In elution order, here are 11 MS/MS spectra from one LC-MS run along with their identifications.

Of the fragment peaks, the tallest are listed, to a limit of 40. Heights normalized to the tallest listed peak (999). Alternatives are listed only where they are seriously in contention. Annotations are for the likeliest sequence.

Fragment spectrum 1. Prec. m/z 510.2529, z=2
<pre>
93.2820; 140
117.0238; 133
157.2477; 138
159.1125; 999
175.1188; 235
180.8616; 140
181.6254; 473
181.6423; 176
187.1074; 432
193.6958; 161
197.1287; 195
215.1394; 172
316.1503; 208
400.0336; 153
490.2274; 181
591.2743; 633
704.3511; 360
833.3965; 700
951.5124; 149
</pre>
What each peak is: 159.1125 a2+, 175.1188 y1+, 187.1074 b2+, 197.1287 int. IT-H2O, 215.1394 int. IT, 316.1503 b3+, 490.2274 y4+, 591.2743 y5+, 704.3511 y6+, 833.3965 y7+
Match: SVEITEADR, probability 99%

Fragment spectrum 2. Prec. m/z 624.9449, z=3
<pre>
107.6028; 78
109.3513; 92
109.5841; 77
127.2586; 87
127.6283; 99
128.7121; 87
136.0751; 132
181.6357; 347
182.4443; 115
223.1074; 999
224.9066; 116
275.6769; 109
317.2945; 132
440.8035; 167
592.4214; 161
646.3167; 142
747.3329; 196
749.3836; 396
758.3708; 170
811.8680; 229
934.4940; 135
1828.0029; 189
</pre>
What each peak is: 136.0751 imm(Y), 223.1074 a2+, 646.3167 y12++, 749.3836 y7+, 811.8680 y15++, 934.4940 y9+
Match: SYESDNENGKPTADFAK, probability 90%

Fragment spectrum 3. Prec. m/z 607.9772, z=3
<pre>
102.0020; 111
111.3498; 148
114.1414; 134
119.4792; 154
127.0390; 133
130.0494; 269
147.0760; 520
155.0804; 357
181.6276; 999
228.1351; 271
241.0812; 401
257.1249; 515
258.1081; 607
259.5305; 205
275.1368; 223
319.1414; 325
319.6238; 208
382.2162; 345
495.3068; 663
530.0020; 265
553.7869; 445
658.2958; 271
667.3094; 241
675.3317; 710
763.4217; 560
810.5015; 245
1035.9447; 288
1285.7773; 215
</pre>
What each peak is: 130.0494 y1-NH3+, 147.0760 y1+, 155.0804 int. PG, 228.1351 int. VQ, 257.1249 y2-H2O+, 258.1081 y2-NH3+, 275.1368 y2+, 382.2162 b3+, 495.3068 b4+, 553.7869 b11++, 675.3317 b13++, 763.4217 b7+
Match: RPQLPGNASNANEVVQQ, probability 90%

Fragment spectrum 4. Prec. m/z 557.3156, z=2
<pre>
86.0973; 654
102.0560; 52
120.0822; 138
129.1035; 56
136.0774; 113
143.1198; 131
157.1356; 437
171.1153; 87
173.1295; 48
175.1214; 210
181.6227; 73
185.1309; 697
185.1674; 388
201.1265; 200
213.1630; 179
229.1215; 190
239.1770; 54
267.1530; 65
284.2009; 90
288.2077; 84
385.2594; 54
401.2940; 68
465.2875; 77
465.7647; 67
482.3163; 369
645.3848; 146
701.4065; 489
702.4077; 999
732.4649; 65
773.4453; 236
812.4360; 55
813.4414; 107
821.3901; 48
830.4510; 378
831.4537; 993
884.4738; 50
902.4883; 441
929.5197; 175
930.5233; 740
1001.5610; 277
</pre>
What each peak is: 86.0973 imm(L/I), 102.0560 imm(E), 157.1356 a2+, 175.1214 y1+, 185.1309 b2+, 284.2009 b3+, 288.2077 y2+, 401.2940 y3+, 701.4065 y6+, 812.4360 y7-H2O+, 830.4510 y7+, 929.5197 y8+
Match: LAVEGNEIIR, probability 99%

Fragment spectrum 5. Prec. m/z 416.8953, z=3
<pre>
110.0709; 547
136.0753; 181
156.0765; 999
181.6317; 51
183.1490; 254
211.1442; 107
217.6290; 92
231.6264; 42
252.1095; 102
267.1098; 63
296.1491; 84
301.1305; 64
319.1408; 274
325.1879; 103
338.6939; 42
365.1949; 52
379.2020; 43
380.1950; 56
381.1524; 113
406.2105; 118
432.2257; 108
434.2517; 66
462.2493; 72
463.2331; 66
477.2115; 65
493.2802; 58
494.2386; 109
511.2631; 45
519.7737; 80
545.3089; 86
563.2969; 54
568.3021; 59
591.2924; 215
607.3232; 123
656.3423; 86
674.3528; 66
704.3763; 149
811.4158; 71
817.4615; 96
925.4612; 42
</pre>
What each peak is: 110.0709 imm(H), 136.0753 imm(Y), 156.0765 y1+, 183.1490 a2+, 211.1442 b2+, 252.1095 int. NH, 267.1098 int. HE, 301.1305 y2-H2O+, 319.1408 y2+, 325.1879 int. PLN, 365.1949 int. LNH, 379.2020 y9+++, 380.1950 int. HEI, 381.1524 int. NHE, 406.2105 y6++, 432.2257 y3+, 462.2493 int. PLNH, 463.2331 y7++, 493.2802 int. HEIL, 494.2386 int. LNHE, 511.2631 y8-NH3++, 519.7737 y8++, 545.3089 y4+, 568.3021 y9++, 591.2924 int. PLNHE, 656.3423 y5-H2O+, 674.3528 y5+, 704.3763 b6+, 811.4158 y6+, 817.4615 b7+, 925.4612 y7+
Match: LPLNHEILYH, probability 99%

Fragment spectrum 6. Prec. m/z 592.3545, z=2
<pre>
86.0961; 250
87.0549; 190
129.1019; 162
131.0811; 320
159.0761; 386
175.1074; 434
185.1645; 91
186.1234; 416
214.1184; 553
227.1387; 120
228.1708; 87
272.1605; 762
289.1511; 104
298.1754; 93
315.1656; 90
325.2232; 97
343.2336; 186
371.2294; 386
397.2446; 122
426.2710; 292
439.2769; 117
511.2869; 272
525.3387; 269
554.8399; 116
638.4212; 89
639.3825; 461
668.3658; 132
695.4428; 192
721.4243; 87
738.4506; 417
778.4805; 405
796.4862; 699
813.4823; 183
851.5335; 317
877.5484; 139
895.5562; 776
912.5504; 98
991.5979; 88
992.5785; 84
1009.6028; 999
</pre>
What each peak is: 86.0961 imm(L/I), 87.0549 imm(N), 131.0811 a2+, 159.0761 b2+, 175.1074 y2+, 186.1234 int. VN-CO, 214.1184 int. VN, 228.1708 int. VK, 272.1605 b3+, 289.1511 y3+, 298.1754 int. PVT, 315.1656 int. TVN, 325.2232 int. VKP, 343.2336 a4+, 371.2294 b4+, 397.2446 int. PVTV, 426.2710 int. KPVT, 439.2769 b9-H2O++, 511.2869 int. PVTVN, 554.8399 b11++, 668.3658 y7-NH3+, 695.4428 b7+, 778.4805 b8-H2O+, 796.4862 b8+, 813.4823 y8+, 877.5484 b9-H2O+, 895.5562 b9+, 912.5504 y9+, 991.5979 b10-H2O+, 992.5785 b10-NH3+, 1009.6028 b10+
Match: SALVKPVTVNVG, probability 99%

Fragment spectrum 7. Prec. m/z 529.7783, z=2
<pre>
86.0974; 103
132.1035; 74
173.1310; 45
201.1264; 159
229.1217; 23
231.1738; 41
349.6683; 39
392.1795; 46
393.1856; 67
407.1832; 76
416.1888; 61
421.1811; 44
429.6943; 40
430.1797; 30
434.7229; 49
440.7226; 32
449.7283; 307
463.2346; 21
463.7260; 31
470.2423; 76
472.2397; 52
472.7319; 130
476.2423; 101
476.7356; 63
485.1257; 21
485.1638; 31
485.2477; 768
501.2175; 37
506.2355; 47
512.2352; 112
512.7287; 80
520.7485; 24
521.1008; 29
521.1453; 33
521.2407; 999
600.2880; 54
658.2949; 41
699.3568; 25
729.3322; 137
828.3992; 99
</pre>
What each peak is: 86.0974 imm(L/I), 132.1035 y1+, 201.1264 a2+, 229.1217 b2+, 231.1738 y2+, 658.2949 b5+, 729.3322 b6+, 828.3992 b7+
Match: DIYEHAVVL, probability 90%

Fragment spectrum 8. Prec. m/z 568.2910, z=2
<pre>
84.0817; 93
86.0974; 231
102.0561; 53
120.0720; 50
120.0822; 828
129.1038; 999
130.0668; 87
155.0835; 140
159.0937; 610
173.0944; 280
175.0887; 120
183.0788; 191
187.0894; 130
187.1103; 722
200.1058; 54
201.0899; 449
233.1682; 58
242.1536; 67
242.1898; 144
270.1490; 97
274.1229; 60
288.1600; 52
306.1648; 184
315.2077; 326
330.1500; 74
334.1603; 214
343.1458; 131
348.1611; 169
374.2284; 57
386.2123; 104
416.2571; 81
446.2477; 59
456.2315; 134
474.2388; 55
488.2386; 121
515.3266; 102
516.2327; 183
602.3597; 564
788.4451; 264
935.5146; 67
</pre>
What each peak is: 84.0817 imm(K-NH3), 86.0974 imm(L/I), 102.0561 a1+, 120.0822 imm(F), 159.0937 imm(W), 173.0944 a2+, 183.0788 b2-H2O+, 187.1103 y2+, 201.0899 b2+, 242.1898 int. IK, 270.1490 int. SSI-H2O, 274.1229 int. WS, 288.1600 int. SSI, 306.1648 int. FW-CO, 315.2077 y3+, 330.1500 b3-H2O+, 334.1603 int. FW, 348.1611 b3+, 386.2123 y7-NH3++, 416.2571 int. SSIK, 474.2388 int. WSSI, 515.3266 y5+, 516.2327 b4-H2O+, 602.3597 y6+, 788.4451 y7+, 935.5146 y8+
Match: EAFWSSIKPA, probability 99%

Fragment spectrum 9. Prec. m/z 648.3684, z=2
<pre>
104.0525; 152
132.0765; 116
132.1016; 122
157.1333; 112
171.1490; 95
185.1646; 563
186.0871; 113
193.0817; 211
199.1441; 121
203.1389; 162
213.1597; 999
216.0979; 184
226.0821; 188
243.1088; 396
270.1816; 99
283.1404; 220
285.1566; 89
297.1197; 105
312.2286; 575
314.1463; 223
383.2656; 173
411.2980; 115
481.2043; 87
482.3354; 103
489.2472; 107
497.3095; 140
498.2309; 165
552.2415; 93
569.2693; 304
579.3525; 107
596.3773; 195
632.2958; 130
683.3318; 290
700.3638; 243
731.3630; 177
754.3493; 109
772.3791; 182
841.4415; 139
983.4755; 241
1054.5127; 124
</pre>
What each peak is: 132.1016 y1+, 171.1490 int. VV-CO, 185.1646 a2+, 186.0871 int. AN, 199.1441 int. VV, 203.1389 y2+, 213.1597 b2+, 216.0979 int. NT, 270.1816 int. VVA, 283.1404 int. ANP, 285.1566 int. VAN, 312.2286 b3+, 383.2656 int. LVVA, 411.2980 b4+, 482.3354 b5+, 498.2309 int. PANTN, 569.2693 int. PANTNA, 579.3525 b6-NH3+, 596.3773 b6+, 683.3318 y7-NH3+, 700.3638 y7+
Match: VLVVANPANTNAL, probability 99%

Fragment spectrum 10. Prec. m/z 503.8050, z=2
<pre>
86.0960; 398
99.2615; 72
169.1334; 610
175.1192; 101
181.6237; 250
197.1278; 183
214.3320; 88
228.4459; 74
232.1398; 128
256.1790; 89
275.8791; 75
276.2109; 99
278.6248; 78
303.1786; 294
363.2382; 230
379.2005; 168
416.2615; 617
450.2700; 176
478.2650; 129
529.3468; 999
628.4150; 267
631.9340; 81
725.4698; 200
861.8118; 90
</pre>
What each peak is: 86.0960 imm(L/I), 175.1192 y1+, 303.1786 y2+, 379.2005 int. SYK, 416.2615 y3+, 450.2700 a4+, 478.2650 b4+, 529.3468 y4+
Match: VSYKLIQR, probability 95%

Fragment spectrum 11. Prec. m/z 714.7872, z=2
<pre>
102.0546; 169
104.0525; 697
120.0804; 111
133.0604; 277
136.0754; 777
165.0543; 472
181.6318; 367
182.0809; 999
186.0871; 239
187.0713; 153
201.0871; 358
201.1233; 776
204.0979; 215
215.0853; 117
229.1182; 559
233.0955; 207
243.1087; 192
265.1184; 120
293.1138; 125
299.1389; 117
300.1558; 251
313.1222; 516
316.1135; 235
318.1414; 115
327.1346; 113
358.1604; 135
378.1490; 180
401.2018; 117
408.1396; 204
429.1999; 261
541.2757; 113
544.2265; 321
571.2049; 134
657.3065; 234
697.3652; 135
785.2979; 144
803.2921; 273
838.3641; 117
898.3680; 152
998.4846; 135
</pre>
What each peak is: 102.0546 imm(E), 104.0525 imm(M), 136.0754 imm(Y), 182.0809 y1+, 215.0853 b2-H2O+, 233.0955 b2+, 300.1558 int. DLA, 313.1222 y2+, 358.1604 int. EDL, 378.1490 b3-H2O+, 408.1396 int. YED, 429.1999 int. EDLA, 571.2049 int. YYED, 803.2921 b6+, 898.3680 b7-H2O+
Match: MTYYEDLAEMY, probability 90%

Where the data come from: Taxonomy: Arabidopsis thaliana. Sample details: genotype: DCS2 overexpression (YFP tag); treatment: immunoprecipitation bait DCS2 (YFP tag). Digest: trypsin. MS instrument: Orbitrap Fusion | fragmentation: HCD.